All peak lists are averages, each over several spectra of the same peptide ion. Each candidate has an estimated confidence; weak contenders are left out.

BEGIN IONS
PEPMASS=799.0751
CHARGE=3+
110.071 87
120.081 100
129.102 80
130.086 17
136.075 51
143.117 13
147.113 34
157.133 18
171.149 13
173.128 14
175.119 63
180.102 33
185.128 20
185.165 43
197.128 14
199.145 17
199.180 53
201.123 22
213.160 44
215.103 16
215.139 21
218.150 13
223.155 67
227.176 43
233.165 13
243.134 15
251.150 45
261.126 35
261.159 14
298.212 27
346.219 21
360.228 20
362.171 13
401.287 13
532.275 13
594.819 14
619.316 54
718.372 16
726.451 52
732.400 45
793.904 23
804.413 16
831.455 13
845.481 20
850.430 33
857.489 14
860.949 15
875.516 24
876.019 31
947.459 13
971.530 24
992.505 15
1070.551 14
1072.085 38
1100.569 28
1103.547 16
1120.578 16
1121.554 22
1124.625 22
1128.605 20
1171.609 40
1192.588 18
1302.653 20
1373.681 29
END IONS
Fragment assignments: 175.119 = y1+; 532.275 = y4+; 619.316 = y5+; 732.400 = y6+; 845.481 = y7+; 992.505 = y8+; 1121.554 = y9+; 1192.588 = y10+; 213.160 = b2+; 360.228 = b3+; 1103.547 = y9-H2O+; 1128.605 = y10-CH4SO+; 185.165 = a2+; 120.081 = immonium F
Peptide: IVFLGAGSAGC[Carbamidomethyl]GIAEM[Oxidation]IISQTQR [strong, 90%]
Mods: carbamidomethylation on C11 and oxidation on M16; Elemental formula: C102H171N29O33S2; Explained intensity: 27%; Bond coverage: 10 of 22; Protein: NAD-dependent malic enzyme (maeA, P26616); Position in protein: 298-320; Stretches of unproven order: I1-V2, L4-I13, Q20-Q22

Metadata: The sample under study is from Escherichia coli. Fragmentation was carried out by HCD.